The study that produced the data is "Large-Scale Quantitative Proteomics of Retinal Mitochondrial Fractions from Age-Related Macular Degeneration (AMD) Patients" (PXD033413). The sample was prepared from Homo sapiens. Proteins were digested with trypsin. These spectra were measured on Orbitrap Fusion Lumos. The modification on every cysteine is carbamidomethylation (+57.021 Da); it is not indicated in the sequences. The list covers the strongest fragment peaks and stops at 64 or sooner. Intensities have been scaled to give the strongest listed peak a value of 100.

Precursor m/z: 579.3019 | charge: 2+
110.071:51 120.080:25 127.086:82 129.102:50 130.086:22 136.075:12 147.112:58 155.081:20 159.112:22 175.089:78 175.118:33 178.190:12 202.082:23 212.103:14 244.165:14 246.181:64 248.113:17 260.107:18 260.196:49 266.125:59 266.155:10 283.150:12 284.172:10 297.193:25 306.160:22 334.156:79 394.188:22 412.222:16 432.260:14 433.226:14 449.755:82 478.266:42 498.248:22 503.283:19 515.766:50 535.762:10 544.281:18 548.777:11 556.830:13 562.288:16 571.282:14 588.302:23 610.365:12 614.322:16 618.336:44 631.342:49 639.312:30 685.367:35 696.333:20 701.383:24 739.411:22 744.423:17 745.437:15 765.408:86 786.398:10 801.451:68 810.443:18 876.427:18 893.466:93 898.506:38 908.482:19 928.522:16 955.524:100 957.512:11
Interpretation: AMGPGIQQDIK, probability 99%
Modifications: none | Precursor mass error: -1.6 ppm | Bond coverage: 8 of 10 | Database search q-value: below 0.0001 | Species: Homo sapiens
Labelled peaks:
ion	m/z
y1-18	129.102
y1-17	130.086
y1	147.112
a2	175.089
internal GPG	212.103
b3	260.107
y2	260.196
y8^2+	449.755
y9^2+	478.266
y4	503.283
y5-17	614.322
y5	631.342
internal PGIQQD	639.312
y6	744.423
y7	801.451
y8	898.506
y9	955.524